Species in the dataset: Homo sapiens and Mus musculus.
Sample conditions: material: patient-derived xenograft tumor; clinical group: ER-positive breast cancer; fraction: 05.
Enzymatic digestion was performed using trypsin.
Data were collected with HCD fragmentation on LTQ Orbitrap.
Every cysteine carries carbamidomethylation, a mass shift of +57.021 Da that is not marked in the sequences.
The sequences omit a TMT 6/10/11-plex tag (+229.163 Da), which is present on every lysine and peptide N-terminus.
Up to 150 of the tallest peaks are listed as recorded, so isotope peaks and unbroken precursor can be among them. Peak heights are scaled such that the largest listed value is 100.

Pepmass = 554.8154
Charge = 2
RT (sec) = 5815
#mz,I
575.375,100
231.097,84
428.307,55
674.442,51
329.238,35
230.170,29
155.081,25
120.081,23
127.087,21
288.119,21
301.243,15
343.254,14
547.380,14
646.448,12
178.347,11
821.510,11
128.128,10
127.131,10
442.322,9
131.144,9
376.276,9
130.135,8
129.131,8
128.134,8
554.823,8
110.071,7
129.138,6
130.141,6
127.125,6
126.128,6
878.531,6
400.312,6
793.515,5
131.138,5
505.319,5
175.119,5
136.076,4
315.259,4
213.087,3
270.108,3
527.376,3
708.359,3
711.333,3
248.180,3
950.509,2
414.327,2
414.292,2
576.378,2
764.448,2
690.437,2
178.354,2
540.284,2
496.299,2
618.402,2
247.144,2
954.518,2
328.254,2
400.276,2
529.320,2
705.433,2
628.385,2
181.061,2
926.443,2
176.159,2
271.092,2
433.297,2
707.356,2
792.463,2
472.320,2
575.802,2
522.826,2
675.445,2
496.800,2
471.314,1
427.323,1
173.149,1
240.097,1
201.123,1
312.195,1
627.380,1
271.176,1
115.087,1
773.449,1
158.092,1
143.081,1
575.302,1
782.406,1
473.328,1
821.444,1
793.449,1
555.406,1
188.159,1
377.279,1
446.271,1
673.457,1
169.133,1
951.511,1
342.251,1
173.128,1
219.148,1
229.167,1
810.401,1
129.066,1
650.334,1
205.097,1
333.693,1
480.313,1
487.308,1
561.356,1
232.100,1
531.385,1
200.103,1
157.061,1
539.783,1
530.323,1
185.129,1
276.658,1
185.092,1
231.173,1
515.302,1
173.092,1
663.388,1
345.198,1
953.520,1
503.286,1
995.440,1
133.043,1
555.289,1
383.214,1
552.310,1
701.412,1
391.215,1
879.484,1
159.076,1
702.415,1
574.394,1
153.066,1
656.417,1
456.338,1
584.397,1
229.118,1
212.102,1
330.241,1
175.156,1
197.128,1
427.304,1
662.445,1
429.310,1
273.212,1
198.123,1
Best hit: VVFVFGPD
Match confidence: 98%
Modifications: only the fixed ones; Error: -0.4 ppm; Backbone bonds with an ion: 6 of 7; Source protein: Peroxiredoxin-6 (PRDX6, P30041); Residues: 133-140; Protein's organism: Homo sapiens; Residues whose order the peaks leave open: P7-D8
Assigned peaks: 231.097 is y2 | 288.119 is y3 | 329.238 is b1 | 428.307 is b2 | 575.375 is b3 | 674.442 is b4 | 821.510 is b5 | 878.531 is b6 | 213.087 is y2-H2O | 270.108 is y3-H2O | 301.243 is a1 | 400.312 is a2 | 547.380 is a3 | 646.448 is a4 | 793.515 is a5 | 127.087 is internal GP-CO | 155.081 is internal GP | 205.097 is internal FG | 219.148 is internal VF-CO | 247.144 is internal VF | 120.081 is immonium F | 230.170 is whole tag | 126.128 is tag reporter | 127.125 is tag reporter | 127.131 is tag reporter | 128.128 is tag reporter | 128.134 is tag reporter | 129.131 is tag reporter | 129.138 is tag reporter | 130.135 is tag reporter | 130.141 is tag reporter | 131.138 is tag reporter | 131.144 is tag reporter | 231.173 is whole tag+i | 232.100 is y2+i | 330.241 is b1+i | 429.310 is b2+i | 576.378 is b3+i | 675.445 is b4+i